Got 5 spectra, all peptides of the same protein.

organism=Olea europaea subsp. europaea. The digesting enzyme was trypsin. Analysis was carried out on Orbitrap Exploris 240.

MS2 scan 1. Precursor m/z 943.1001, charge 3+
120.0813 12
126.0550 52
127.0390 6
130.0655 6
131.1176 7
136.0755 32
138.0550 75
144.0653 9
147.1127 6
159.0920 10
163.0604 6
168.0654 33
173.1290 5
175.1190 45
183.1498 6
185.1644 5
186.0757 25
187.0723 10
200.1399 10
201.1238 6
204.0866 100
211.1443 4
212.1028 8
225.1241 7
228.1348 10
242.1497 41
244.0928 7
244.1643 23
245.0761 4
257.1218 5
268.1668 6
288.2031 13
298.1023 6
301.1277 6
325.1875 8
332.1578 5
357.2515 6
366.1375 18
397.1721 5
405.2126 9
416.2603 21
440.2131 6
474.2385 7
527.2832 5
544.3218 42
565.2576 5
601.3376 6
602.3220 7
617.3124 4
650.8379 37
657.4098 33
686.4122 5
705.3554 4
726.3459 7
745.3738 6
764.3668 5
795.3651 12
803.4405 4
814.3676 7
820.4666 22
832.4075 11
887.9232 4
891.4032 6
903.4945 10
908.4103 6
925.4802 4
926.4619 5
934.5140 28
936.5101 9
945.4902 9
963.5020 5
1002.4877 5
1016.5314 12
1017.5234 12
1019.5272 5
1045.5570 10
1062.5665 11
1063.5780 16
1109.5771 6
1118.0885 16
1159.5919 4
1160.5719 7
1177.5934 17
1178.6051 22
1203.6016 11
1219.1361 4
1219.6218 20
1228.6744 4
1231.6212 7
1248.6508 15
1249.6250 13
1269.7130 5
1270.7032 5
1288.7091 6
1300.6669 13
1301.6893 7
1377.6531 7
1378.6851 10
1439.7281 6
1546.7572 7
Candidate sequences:
  IQYSVNWEDEGEEADQNYIQQIR: 99%
Identified fragments: 175.1190 [y1], 288.2031 [y2], 416.2603 [y3], 544.3218 [y4], 657.4098 [y5], 820.4666 [y6], 934.5140 [y7], 1062.5665 [y8], 1177.5934 [y9], 242.1497 [b2], 405.2126 [b3], 705.3554 [b6], 803.4405 [y6-NH3], 1159.5919 [y9-H2O], 1160.5719 [y9-NH3], 225.1241 [b2-NH3], 474.2385 [b4-H2O], 136.0755 [imm Y], 159.0920 [imm W], 1178.6051 [y9 M+1]

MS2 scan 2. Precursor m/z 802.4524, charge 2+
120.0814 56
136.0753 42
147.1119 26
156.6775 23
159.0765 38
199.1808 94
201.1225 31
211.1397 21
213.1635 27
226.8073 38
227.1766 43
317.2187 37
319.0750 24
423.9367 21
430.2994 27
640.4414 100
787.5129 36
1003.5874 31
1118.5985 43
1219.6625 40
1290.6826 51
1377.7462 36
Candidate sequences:
  LLSATDSEFPLLGLK: 99%
Identified fragments: 147.1119 [y1], 317.2187 [y3], 430.2994 [y4], 640.4414 [y6], 787.5129 [y7], 1003.5874 [y9], 1118.5985 [y10], 1219.6625 [y11], 1290.6826 [y12], 1377.7462 [y13], 227.1766 [b2], 199.1808 [a2], 159.0765 [internal-SA], 201.1225 [internal-LS], 120.0814 [imm F]

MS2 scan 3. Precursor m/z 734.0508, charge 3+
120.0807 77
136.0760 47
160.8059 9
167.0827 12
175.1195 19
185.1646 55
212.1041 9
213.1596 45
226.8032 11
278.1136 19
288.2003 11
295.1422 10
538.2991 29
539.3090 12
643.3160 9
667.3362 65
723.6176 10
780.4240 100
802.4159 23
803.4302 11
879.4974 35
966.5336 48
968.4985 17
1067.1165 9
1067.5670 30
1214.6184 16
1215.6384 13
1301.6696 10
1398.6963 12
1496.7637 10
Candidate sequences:
  IVYNPTNPSFTSVLESYIR: 99%
Identified fragments: 175.1195 [y1], 288.2003 [y2], 538.2991 [y4], 667.3362 [y5], 780.4240 [y6], 879.4974 [y7], 966.5336 [y8], 1067.5670 [y9], 1214.6184 [y10], 1301.6696 [y11], 213.1596 [b2], 802.4159 [b7], 968.4985 [b9-H2O], 185.1646 [a2], 212.1041 [internal-NP], 278.1136 [internal-YN], 120.0807 [imm F], 136.0760 [imm Y]

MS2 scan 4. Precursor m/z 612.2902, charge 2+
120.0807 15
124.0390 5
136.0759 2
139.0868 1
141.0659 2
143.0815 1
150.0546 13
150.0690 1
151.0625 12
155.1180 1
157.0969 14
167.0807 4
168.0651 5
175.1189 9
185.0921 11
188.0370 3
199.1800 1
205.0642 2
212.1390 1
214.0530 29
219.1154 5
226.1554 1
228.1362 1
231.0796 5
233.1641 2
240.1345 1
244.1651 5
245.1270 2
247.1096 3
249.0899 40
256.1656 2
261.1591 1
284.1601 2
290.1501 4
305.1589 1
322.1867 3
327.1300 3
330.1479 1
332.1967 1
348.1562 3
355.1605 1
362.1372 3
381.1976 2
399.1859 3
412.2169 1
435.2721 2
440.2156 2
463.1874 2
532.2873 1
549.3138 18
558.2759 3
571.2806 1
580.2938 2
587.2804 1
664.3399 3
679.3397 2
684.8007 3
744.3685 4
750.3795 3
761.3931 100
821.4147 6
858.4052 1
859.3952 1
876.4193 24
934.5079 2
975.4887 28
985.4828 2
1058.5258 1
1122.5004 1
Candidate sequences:
  TM[Oxidation]VDPDNLFR: 99%
Identified fragments: 175.1189 [y1], 322.1867 [y2], 435.2721 [y3], 549.3138 [y4], 664.3399 [y5], 761.3931 [y6], 381.1976 [y6 2+], 876.4193 [y7], 975.4887 [y8], 249.0899 [b2], 348.1562 [b3], 463.1874 [b4], 305.1589 [y2-NH3], 532.2873 [y4-NH3], 744.3685 [y6-NH3], 858.4052 [y7-H2O], 859.3952 [y7-NH3], 1058.5258 [y9-CH4SO], 185.0921 [b2-CH4SO], 231.0796 [b2-H2O], 284.1601 [b3-CH4SO], 330.1479 [b3-H2O], 399.1859 [b4-CH4SO], 580.2938 [p-CH4SO 2+], 219.1154 [internal-M[Oxidation]V-CO], 228.1362 [internal-NL], 233.1641 [internal-LF-CO], 247.1096 [internal-M[Oxidation]V], 261.1591 [internal-LF], 327.1300 [internal-PDN], 362.1372 [internal-M[Oxidation]VD], 440.2156 [internal-PDNL], 587.2804 [internal-PDNLF], 120.0807 [imm F]

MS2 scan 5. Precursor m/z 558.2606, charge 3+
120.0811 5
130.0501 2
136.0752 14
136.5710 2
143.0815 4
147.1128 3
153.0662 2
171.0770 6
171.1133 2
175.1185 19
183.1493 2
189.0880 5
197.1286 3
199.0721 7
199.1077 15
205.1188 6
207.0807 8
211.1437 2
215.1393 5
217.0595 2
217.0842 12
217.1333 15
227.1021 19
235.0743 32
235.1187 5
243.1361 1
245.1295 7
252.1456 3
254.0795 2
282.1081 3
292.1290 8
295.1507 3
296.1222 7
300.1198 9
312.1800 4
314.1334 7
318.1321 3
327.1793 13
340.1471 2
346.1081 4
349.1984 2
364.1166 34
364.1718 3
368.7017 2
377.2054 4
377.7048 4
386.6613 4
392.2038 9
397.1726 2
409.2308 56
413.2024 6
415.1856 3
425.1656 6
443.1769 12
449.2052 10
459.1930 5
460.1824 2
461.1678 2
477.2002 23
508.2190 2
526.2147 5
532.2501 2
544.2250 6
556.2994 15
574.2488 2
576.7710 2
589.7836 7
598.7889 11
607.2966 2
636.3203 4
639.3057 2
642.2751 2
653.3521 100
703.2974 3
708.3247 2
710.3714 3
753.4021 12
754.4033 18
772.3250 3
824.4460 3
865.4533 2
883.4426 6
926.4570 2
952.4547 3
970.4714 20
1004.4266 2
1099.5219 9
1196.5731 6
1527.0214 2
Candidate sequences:
  M[Oxidation]SEIPESETPFPHR: 99%
Identified fragments: 175.1185 [y1], 312.1800 [y2], 409.2308 [y3], 205.1188 [y3 2+], 556.2994 [y4], 653.3521 [y5], 327.1793 [y5 2+], 754.4033 [y6], 377.7048 [y6 2+], 883.4426 [y7], 970.4714 [y8], 1099.5219 [y9], 1196.5731 [y10], 598.7889 [y10 2+], 235.0743 [b2], 364.1166 [b3], 477.2002 [b4], 574.2488 [b5], 703.2974 [b6], 295.1507 [y2-NH3], 392.2038 [y3-NH3], 636.3203 [y5-NH3], 368.7017 [y6-H2O 2+], 952.4547 [y8-H2O], 589.7836 [y10-H2O 2+], 171.0770 [b2-CH4SO], 300.1198 [b3-CH4SO], 346.1081 [b3-H2O], 413.2024 [b4-CH4SO], 459.1930 [b4-H2O], 772.3250 [b7-H2O], 207.0807 [a2], 449.2052 [a4], 171.1133 [internal-TP-CO], 183.1493 [internal-IP-CO], 189.0880 [internal-SE-CO], 199.0721 [internal-SE-H2O], 199.1077 [internal-TP], 211.1437 [internal-IP], 215.1393 [internal-EI-CO], 217.0842 [internal-SE], 217.1333 [internal-PF-CO], 227.1021 [internal-PE], 235.1187 [internal-PH], 243.1361 [internal-EI], 245.1295 [internal-PF], 296.1222 [internal-PES-H2O], 314.1334 [internal-PES], 318.1321 [internal-SET], 415.1856 [internal-SETP], 443.1769 [internal-PESE], 544.2250 [internal-PESET], 120.0811 [imm F]

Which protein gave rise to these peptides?
Berberine bridge enzyme-like 21 (OLEA9_A087760, A0A8S0TPM4).

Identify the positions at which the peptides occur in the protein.
IVYNPTNPSFTSVLESYIR (44-62), LLSATDSEFPLLGLK (311-325), MSEIPESETPFPHR (404-417), IQYSVNWEDEGEEADQNYIQQIR (424-446), TMVDPDNLFR (505-514).

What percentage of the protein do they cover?
81 of 531 residues covered (15%).